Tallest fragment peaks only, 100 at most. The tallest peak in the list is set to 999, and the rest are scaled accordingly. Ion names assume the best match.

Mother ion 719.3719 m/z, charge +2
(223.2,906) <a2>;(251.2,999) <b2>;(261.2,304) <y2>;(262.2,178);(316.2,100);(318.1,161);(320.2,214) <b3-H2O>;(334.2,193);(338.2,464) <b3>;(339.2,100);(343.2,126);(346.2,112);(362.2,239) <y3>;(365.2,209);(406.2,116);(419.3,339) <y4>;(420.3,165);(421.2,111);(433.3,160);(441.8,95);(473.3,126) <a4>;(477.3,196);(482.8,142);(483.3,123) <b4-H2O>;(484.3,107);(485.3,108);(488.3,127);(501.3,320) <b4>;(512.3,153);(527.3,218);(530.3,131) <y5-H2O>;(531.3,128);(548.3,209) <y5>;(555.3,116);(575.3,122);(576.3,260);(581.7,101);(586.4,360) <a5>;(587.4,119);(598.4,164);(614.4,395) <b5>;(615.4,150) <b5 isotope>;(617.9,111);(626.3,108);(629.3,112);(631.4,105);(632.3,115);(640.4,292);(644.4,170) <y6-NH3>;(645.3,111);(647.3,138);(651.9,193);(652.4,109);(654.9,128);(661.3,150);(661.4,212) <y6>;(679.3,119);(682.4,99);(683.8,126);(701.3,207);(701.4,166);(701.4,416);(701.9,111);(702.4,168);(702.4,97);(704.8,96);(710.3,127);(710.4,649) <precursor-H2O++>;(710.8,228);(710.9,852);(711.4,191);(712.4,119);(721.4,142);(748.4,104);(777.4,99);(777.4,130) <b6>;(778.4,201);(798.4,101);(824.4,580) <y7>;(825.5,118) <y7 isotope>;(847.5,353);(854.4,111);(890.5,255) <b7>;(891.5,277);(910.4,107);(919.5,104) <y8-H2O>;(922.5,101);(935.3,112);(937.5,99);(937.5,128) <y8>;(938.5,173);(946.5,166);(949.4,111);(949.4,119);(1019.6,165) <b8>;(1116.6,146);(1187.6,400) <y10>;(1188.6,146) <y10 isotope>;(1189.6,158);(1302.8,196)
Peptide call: HLSYLYLEGTNK 99%
Mods: none
Formula: C66H100N16O20
Theoretical neutral mass: 1436.7300 Da
Precursor mass error: -0.5 ppm
Backbone bonds with an ion: 9 of 11
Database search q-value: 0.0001
Protein's organism: Saccharomyces cerevisiae
Neutral mass: 1436.729 Da
Order not fixed by the main ion series: H1-L2, N11-K12

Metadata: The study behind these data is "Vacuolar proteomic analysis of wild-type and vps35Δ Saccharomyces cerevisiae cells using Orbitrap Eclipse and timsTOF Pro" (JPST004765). The biological source of the sample is Saccharomyces cerevisiae. The sample: strain: BY4741; material: isolated vacuoles; genotype: vps35 deletion; time: stationary phase. Cleaved with trypsin. Fragment m/z values are accurate only to about 0.5.